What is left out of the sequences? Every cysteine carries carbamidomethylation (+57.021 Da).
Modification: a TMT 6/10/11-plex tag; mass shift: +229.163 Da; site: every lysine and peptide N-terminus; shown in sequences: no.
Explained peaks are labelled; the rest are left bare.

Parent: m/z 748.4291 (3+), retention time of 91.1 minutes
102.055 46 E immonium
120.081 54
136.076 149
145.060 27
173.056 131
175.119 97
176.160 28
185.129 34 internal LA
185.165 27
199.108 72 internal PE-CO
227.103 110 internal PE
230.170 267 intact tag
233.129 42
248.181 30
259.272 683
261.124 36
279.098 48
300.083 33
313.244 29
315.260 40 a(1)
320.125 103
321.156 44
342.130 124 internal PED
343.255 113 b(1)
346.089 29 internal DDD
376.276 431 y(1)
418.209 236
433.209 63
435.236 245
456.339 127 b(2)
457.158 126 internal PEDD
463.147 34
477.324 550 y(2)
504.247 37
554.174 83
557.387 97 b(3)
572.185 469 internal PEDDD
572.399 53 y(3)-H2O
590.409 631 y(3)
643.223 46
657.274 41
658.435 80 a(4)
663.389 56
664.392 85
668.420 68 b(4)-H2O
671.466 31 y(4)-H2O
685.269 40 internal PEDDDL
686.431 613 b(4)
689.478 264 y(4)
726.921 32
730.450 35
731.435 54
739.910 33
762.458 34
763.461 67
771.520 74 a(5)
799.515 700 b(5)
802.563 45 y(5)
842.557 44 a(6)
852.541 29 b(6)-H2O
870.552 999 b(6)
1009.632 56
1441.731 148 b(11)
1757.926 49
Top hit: IITELAPEDDDLVLTK - very strong
Modifications: only the fixed ones
Explained intensity: 69%
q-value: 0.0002
Source protein: Isochorismatase (dhbB, P45743)
Protein positions: 108-123
Precursor neutral mass: 2242.265 Da
Order not fixed by the main ion series: P7-D11

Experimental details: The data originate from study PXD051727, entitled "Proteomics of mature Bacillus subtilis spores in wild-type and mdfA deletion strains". Taxon: Bacillus subtilis PY79. Digestion of the proteins employed trypsin. The measurements were made on Orbitrap Fusion.